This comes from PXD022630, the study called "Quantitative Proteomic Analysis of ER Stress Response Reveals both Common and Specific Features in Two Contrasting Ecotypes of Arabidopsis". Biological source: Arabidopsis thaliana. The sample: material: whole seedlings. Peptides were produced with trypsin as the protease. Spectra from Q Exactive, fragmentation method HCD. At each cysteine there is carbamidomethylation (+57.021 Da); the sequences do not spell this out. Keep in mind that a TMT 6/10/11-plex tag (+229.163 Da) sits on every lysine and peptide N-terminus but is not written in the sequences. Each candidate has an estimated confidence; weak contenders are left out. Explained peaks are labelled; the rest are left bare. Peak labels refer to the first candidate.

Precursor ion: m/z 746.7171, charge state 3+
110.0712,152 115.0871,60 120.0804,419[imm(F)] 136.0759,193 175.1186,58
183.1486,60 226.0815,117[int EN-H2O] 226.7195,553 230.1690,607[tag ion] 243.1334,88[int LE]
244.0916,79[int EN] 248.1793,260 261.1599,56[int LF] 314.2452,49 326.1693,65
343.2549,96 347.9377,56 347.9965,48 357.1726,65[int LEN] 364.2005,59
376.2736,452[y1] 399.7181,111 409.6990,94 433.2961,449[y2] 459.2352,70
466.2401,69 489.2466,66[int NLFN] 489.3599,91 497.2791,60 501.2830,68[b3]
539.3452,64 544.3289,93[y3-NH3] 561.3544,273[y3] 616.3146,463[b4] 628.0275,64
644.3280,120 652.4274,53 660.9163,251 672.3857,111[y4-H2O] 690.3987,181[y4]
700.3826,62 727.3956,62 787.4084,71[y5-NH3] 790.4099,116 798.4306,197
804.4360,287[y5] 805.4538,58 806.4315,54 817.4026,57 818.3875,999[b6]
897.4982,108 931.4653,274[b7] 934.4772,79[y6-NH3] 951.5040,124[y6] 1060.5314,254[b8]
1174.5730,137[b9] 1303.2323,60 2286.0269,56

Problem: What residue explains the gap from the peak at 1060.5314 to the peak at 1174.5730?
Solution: The separation is 114.0416, consistent with asparagine (N) at residue mass 114.0429.

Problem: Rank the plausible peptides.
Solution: GVDDMALENLFNEQGK
Probability correct: 99%

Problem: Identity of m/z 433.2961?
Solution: Ion: y2. m/z: 433.2961. Corresponds to the last 2 residues (GK), charge 1+.

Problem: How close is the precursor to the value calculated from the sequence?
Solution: The expected m/z is 746.7207, making the error -4.9 ppm.

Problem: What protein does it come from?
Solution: 29 kDa ribonucleoprotein, chloroplastic (CP29A, Q43349), residues 267 to 282; the same sequence is also encoded elsewhere (other genes: 2).